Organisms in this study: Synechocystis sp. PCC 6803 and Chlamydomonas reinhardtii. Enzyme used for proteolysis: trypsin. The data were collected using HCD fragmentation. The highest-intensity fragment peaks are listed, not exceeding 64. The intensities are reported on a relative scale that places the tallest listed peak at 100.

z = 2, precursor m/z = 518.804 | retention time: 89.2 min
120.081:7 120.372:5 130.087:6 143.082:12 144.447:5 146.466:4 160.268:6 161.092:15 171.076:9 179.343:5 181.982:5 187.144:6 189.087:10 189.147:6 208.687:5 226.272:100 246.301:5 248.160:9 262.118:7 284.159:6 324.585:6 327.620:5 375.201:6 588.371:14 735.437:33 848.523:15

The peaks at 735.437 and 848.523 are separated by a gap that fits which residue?
Observed 113.086, residue mass 113.084, matched to leucine or isoleucine (L/I).

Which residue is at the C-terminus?
Lysine [K].

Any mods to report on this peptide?
Negative.

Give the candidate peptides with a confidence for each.
1) STLFNLLTK | secure

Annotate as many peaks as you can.
248.160 -> y2; 588.371 -> y5; 735.437 -> y6; 848.523 -> y7; 189.087 -> b2; 130.087 -> y1-NH3; 171.076 -> b2-H2O; 284.159 -> b3-H2O; 161.092 -> a2; 375.201 -> internal-LFN; 120.081 -> F immonium

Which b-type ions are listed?
b2.

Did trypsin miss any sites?
It has none.

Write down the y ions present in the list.
y2, y5, y6 and y7.